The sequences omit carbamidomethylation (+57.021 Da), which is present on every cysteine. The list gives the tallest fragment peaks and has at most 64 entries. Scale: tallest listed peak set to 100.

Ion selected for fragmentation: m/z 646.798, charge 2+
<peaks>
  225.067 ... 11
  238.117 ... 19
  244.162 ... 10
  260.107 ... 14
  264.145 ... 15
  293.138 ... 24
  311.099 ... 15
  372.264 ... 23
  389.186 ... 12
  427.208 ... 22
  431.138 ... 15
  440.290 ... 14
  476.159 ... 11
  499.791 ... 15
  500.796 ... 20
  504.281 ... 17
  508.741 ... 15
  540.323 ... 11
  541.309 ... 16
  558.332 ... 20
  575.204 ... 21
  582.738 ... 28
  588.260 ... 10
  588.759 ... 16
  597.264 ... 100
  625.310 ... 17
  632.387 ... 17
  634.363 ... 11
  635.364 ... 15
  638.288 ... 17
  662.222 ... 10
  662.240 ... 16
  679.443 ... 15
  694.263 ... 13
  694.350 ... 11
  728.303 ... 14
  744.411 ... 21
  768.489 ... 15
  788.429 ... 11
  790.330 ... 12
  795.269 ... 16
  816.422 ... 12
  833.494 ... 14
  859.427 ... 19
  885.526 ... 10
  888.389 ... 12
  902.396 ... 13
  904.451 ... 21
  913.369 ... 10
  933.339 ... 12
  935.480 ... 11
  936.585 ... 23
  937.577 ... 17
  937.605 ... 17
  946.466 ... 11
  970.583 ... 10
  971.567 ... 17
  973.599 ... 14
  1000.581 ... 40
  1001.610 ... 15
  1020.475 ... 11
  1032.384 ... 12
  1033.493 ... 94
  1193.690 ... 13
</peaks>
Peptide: VCSSDGEWKPK
Confidence in the match: secure
PTMs: only the fixed ones
Formula: C55H85N15O19S
Matched intensity: 33%
Cleavages seen: 8 of 10
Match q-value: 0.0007
Neutral mass: 1291.581 Da
Residues the ladder does not order: G6-E7, P10-K11
Explained peaks:
mz,ion
244.162,y2+
260.107,b2+
372.264,y3+
508.741,y9-NH3++
541.309,y4-NH3+
558.332,y4+
588.260,y10-H2O++
588.759,y10-NH3++
597.264,y10++
638.288,precursor-NH3++
744.411,y6+
859.427,y7+
946.466,y8+
1033.493,y9+

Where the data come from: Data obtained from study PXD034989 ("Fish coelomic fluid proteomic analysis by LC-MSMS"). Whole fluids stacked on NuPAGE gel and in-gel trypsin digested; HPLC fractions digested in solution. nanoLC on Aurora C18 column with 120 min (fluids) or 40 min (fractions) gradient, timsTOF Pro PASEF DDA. The digesting enzyme was trypsin. Data acquired on timsTOF Pro.